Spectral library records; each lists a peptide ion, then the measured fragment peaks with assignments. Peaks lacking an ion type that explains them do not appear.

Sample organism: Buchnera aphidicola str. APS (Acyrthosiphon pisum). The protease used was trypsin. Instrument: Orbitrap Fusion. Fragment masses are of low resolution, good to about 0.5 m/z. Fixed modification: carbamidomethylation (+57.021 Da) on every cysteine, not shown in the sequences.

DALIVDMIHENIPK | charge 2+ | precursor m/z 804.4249
(129.2 460) [y1-H2O], (147.2 297) [y1],
(159.0 410) [a2], (169.1 283) [b2-H2O],
(187.1 630) [b2], (227.1 227) [y2-NH3],
(244.2 999) [y2], (300.2 911) [b3],
(413.2 500) [b4], (494.3 227) [b5-H2O],
(583.3 434) [y5-NH3], (626.6 290) [b11++],
(740.4 209) [b7-H2O], (833.5 194) [y7-NH3],
(853.4 237) [b8-H2O], (963.6 297) [y8-H2O],
(1096.6 485) [y9], (1195.6 575) [y10],
(1364.7 241) [b12]
Assignment confidence: 0.99